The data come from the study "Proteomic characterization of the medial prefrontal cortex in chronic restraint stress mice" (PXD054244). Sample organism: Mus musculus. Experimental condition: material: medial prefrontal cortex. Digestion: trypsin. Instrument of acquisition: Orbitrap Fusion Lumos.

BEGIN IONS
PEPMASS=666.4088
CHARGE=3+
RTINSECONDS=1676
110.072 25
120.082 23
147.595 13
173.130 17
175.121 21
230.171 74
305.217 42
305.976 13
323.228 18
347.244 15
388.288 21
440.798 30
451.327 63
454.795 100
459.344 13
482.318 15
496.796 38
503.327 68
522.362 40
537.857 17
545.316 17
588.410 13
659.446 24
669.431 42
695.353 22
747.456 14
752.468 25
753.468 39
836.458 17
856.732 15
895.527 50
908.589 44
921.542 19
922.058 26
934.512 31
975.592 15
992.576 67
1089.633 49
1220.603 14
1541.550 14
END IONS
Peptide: (+304.21)-GK(+304.21)NPPPEFAK(+304.21) (99%)
Modifications: a TMTpro tag on the N-terminus, a TMTpro tag on K2 and a TMTpro tag on K10 | Error: +5.9 ppm | Bonds covered: 6 of 9 | Protein's organism: Mus musculus | Measured neutral mass: 1996.205 Da | Residues the ladder does not order: G1-N3, P6-E7
Ions assigned: {"454.795": "b3++", "503.327": "b4++", "992.576": "y6", "451.327": "y1", "895.527": "y5", "1089.633": "y7", "908.589": "b3", "305.217": "intact tag", "669.431": "y3", "522.362": "y2", "496.796": "y6++", "120.082": "F immonium", "545.316": "y7++"}